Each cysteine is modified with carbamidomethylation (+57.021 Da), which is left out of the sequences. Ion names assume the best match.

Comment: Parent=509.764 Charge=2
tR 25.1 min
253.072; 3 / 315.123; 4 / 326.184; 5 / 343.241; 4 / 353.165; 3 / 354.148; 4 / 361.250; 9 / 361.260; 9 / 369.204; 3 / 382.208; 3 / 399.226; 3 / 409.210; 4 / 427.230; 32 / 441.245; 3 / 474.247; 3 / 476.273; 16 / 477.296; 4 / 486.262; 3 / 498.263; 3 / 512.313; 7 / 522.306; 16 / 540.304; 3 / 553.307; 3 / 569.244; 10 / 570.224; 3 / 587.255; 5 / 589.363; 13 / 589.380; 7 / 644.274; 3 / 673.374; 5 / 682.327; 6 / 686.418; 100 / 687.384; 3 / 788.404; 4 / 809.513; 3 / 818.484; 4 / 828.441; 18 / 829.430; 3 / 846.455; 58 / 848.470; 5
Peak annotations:
361.250: y(3)+ +TLK
476.273: y(4)+ +D
589.363: y(5)+ +I
686.418: y(6)+ +P
846.455: y(7)+ +C
474.247: y(8)++ +T
343.241: y(3)-H2O+
828.441: y(7)-H2O+
829.430: y(7)-NH3+
315.123: b(3)-H2O+
Leading candidate: ATCPIDTLK (secure)
Molecular formula: C43H75N11O15S
Monoisotopic mass: 1017.5165 Da
Matched intensity: 58%
Cleavages seen: 6 of 8
Order not shown by the fragments: T7-K9

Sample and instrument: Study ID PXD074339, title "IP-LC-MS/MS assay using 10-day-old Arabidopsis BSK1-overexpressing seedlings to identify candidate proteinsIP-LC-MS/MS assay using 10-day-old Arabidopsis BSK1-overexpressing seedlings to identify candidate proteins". Sample organism: Arabidopsis thaliana. The digesting enzyme was trypsin. The mass spectrometer used was timsTOF Pro, with CID as the fragmentation method.